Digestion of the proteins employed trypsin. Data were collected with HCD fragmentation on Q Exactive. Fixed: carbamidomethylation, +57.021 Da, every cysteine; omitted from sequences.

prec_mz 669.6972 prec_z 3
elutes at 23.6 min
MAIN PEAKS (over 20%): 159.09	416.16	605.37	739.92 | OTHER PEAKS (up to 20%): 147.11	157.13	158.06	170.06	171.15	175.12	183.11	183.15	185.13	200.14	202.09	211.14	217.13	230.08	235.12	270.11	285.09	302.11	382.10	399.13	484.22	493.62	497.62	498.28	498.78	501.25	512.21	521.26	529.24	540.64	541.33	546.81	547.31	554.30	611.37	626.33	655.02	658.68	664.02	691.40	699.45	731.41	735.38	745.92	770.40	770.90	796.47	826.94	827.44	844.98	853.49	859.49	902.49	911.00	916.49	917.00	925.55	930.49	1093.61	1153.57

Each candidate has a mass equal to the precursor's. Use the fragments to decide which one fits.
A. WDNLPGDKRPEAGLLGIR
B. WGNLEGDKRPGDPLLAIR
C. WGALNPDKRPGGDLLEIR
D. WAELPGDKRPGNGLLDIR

The answer is A.

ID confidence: secure
What each peak is: 175.12 [y1], 699.45 [y7], 925.55 [y9], 605.37 [y11++], 691.40 [y13++], 739.92 [y14++], 796.47 [y15++], 853.49 [y16++], 911.00 [y17++], 302.11 [b2], 416.16 [b3], 529.24 [b4], 731.41 [y14-NH3++], 844.98 [y16-NH3++], 902.49 [y17-NH3++], 399.13 [b3-NH3], 512.21 [b4-NH3], 501.25 [a4], 664.02 [precursor-NH3+++], 183.15 [internal-LP-CO], 211.14 [internal-LP], 230.08 [internal-DN], 270.11 [internal-PGD], 554.30 [internal-PGDKR], 159.09 [imm. W]